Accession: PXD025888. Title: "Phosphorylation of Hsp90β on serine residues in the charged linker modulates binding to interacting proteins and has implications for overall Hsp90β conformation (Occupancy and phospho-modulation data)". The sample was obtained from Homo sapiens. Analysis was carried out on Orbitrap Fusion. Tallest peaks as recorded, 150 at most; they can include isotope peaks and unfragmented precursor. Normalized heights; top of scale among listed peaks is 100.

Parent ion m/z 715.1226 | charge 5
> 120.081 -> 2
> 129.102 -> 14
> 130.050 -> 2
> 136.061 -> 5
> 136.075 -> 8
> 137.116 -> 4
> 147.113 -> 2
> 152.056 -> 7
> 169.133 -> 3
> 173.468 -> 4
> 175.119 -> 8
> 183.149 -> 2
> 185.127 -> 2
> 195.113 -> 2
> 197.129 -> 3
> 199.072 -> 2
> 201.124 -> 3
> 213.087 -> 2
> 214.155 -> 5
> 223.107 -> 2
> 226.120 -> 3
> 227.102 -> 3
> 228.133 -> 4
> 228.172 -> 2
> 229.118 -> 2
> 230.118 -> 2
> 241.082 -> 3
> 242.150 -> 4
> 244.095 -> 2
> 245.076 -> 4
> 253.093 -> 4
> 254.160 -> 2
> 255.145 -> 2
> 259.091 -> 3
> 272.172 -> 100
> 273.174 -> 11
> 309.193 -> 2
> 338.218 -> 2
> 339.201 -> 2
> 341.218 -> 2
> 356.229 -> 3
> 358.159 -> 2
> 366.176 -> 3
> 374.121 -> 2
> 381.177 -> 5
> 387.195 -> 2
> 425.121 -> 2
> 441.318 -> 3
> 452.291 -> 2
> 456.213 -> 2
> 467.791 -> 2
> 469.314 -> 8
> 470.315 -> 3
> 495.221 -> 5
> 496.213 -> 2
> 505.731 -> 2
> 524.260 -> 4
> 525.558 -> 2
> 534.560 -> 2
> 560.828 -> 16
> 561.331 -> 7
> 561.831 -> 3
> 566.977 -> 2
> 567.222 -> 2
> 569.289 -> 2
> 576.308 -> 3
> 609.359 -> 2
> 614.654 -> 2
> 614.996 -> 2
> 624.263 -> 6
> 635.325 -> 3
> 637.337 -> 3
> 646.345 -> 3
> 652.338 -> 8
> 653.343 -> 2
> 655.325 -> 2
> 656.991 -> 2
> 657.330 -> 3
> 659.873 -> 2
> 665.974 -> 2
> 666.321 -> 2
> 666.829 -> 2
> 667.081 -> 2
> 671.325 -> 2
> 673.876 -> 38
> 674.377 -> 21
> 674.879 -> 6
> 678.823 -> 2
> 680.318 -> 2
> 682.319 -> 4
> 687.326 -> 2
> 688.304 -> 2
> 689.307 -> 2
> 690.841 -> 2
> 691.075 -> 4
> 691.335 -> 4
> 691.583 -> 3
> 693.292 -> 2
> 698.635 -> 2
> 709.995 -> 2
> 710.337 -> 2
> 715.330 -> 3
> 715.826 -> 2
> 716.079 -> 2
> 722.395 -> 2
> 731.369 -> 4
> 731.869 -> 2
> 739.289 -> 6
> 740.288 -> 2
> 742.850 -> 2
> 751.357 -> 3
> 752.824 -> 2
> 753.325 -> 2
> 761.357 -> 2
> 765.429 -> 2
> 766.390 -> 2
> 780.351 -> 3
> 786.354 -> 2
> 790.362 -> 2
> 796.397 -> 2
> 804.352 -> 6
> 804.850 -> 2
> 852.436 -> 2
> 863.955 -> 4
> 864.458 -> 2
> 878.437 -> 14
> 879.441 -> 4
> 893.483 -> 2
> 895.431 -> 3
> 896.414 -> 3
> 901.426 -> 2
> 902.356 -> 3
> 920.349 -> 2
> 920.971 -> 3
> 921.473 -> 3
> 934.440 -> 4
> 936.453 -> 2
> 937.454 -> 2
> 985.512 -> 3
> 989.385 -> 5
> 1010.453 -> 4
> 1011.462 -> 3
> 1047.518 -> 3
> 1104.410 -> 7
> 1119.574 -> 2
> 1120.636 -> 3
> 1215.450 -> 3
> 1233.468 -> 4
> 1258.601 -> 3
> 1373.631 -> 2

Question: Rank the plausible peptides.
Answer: KVQIPVSRPDPEPVS(+79.97)DNEEDSYDEEIHDPR
Estimated confidence: secure

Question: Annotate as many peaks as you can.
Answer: 175.119 y1, 272.172 y2, 387.195 y3, 524.260 y4, 637.337 y5, 766.390 y6, 895.431 y7, 1010.453 y8, 505.731 y8^2+, 688.304 y11^2+, 752.824 y12^2+, 228.172 b2, 356.229 b3, 469.314 b4, 1120.636 b10, 560.828 b10^2+, 609.359 b11^2+, 673.876 b12^2+, 722.395 b13^2+, 254.160 y2-H2O, 255.145 y2-NH3, 1104.410 y18-H2O^2+, 338.218 b3-H2O, 339.201 b3-NH3, 452.291 b4-NH3, 863.955 b16-H3PO4^2+, 920.971 b17-H3PO4^2+, 985.512 b18-H3PO4^2+, 441.318 a4, 169.133 PV-CO internal, 197.129 PV internal, 213.087 PD internal, 214.155 QI-CO internal, 227.102 PE internal, 228.133 VQ internal, 241.082 EE-H2O internal, 242.150 QI internal, 244.095 NE internal, 245.076 ED internal, 253.093 HD internal, 259.091 EE internal, 341.218 VQI internal, 366.176 IHD internal, 374.121 EED internal, 495.221 EIHD internal, 652.338 PVSRPD internal, 136.075 imm(Y), 273.174 y2 isotope, 470.315 b4 isotope, 561.331 b10^2+ isotope, 561.831 b10^2+ 2nd isotope, 653.343 PVSRPD internal isotope, 674.377 b12^2+ isotope, 674.879 b12^2+ 2nd isotope, 753.325 y12^2+ isotope, 864.458 b16-H3PO4^2+ isotope, 921.473 b17-H3PO4^2+ isotope, 1011.462 y8 isotope